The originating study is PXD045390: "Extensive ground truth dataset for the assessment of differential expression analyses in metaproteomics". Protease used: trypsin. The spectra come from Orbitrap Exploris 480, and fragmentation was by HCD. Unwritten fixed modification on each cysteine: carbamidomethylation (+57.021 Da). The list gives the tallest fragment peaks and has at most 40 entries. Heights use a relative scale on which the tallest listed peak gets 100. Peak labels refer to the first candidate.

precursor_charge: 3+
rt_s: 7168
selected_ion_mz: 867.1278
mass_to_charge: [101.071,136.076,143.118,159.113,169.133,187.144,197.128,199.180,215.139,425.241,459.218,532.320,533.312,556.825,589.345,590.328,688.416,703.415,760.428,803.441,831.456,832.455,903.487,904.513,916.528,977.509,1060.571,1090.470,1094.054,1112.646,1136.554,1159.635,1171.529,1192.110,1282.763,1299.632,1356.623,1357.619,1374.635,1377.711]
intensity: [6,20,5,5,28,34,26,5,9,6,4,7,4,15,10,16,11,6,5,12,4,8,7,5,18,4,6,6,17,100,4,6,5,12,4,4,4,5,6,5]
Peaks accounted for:
- y4+, 532.320
- y5+ +G, 589.345
- y6+ +V, 688.416
- y7+ +D, 803.441
- y8+ +I, 916.528
- y10+ +PV, 1112.646
- y10++, 556.825
- y12+ +GI, 1282.763
- b5+, 459.218
- b12+, 1090.470
- b16+, 1374.635
- y17-NH3++, 832.455
- b13-H2O+, 1171.529
- b16-H2O+, 1356.623
- b16-NH3+, 1357.619
- a2+, 159.113
- internal-PV-CO, 169.133
- internal-PV, 197.128
- internal-PVID, 425.241
ID: SVSNANTASSNGVGAGIPVIDVGPFIR
ID confidence: 90%
Molecular formula: C112H183N33O38
Calculated monoisotopic mass: 2598.3402 Da
Error: +8.2 ppm
Intensity explained: 60%
Cleavages seen: 10 of 26
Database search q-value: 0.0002
Observed mass: 2598.362 Da
Order not shown by the fragments: S1-A5, N6-G12, V13-A15, P18-V19, P24-R27